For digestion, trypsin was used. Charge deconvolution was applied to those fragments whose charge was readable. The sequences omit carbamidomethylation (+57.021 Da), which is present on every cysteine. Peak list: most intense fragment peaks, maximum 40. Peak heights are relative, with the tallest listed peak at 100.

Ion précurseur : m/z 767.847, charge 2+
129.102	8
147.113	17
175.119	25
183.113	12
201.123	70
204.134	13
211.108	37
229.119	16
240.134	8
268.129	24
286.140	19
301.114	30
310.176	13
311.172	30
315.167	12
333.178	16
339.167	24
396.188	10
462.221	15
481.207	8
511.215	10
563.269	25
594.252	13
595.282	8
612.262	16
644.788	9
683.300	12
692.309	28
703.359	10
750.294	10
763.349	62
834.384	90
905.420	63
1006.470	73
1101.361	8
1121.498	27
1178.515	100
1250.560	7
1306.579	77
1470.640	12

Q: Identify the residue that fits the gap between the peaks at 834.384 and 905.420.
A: Delta = 71.036; match: alanine (A) (residue mass 71.037).

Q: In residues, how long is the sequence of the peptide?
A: Length: 16 residues.

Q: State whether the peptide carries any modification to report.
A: Negative.

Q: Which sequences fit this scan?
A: EVGAGDTAAAETEEGK (very strong, 99%)

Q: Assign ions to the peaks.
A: 1178.515 (y12) | 834.384 (y8) | 1306.579 (y14) | 1006.470 (y10) | 201.123 (a2) | 905.420 (y9) | 763.349 (y7) | 211.108 (b2-H2O) | 301.114 (int. GAGD) | 692.309 (y6) | 1121.498 (y11) | 563.269 (y5) | 339.167 (b4-H2O) | 268.129 (b3-H2O) | 286.140 (b3) | 147.113 (y1) | 333.178 (y3) | 229.119 (b2) | 612.262 (b7-H2O) | 462.221 (y4) | 204.134 (y2) | 315.167 (y3-H2O) | 683.300 (b8-H2O) | 511.215 (b6-H2O) | 396.188 (b5-H2O) | 644.788 (y14-H2O²⁺) | 129.102 (y1-H2O)

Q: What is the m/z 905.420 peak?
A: That peak, m/z 905.420, is y9: the last 9 residues (AAAETEEGK), charge 1+.

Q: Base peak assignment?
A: The peak at m/z 1178.515 is assigned to y12, which represents the last 12 residues (GDTAAAETEEGK), charge 1+.